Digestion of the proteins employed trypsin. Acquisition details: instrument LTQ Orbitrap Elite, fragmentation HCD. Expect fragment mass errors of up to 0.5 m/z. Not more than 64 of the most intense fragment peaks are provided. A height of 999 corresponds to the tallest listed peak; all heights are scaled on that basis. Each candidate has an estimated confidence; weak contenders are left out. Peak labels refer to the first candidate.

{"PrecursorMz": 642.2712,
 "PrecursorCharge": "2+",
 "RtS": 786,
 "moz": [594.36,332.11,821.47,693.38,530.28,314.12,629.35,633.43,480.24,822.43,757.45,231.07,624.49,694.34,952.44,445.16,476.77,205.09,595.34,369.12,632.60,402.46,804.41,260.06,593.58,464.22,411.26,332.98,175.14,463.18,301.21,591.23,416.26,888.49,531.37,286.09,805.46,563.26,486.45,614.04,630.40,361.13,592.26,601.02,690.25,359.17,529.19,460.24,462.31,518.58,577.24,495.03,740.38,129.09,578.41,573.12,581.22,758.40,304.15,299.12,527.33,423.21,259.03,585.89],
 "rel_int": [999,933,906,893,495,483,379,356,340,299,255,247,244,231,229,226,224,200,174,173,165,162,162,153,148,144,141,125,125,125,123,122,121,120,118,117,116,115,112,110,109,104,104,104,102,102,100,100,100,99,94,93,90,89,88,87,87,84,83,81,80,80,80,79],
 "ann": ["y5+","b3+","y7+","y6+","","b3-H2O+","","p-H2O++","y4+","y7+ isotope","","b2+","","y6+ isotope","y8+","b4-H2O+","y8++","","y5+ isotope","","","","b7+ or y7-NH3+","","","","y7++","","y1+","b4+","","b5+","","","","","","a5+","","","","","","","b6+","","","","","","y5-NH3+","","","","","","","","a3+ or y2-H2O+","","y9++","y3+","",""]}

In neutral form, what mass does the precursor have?
It comes to 1282.528 Da, via (m/z − 1.00728) × 2.

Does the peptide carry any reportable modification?
Yes. On the peptide: oxidation on M10.

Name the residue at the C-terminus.
Arginine, R.

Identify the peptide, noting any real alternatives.
DDTMQVNGTM[Oxidation]R, very strong